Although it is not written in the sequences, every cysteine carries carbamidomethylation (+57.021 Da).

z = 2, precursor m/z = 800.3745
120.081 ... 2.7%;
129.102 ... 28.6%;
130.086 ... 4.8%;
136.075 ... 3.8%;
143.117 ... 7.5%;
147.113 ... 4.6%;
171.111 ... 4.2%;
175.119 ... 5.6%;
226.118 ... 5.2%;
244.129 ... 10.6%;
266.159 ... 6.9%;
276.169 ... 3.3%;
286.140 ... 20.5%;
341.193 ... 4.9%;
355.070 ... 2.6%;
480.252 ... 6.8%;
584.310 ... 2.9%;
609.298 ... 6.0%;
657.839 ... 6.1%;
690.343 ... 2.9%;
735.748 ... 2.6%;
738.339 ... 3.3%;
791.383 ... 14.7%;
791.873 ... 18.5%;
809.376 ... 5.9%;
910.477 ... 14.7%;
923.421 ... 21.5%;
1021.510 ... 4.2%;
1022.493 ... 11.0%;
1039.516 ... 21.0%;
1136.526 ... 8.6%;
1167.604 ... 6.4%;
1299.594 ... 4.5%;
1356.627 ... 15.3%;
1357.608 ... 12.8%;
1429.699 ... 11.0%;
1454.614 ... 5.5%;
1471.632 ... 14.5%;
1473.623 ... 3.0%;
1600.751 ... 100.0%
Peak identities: 923.421: y8, 1356.627: y12, 1471.632: y13, 1022.493: y9, 244.129: b2, 1136.526: y10, 480.252: y4, 609.298: y5, 809.376: y7, 175.119: y1, 1454.614: y13-NH3, 226.118: b2-H2O, 1299.594: y11, 136.075: immonium Y, 738.339: y6, 120.081: immonium F
Candidate: KN[Deamidated]GYNVNAEESAFR
Chance of being right: 98%
Mods: deamidation on N2
Elemental formula: C68H102N20O25
Monoisotopic mass: 1598.7325 Da
Error: +1.2 ppm
Bond coverage: 11 of 13
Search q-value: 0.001
Stretches of unproven order: S11-F13

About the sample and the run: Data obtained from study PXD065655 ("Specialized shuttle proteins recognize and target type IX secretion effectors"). The specimen is from Flavobacterium johnsoniae. Recorded for this sample: strain: CJ1827 (streptomycin-resistant derivative of ATCC 17061); material: cell lysate; medium: Casitone Yeast Extract (CYE); extract: anti-GFP co-immunoprecipitation after DSSO cross-linking. Enzymatic digestion was performed using trypsin. Data acquired on Q Exactive Plus. Charge deconvolution was applied to those fragments whose charge was readable.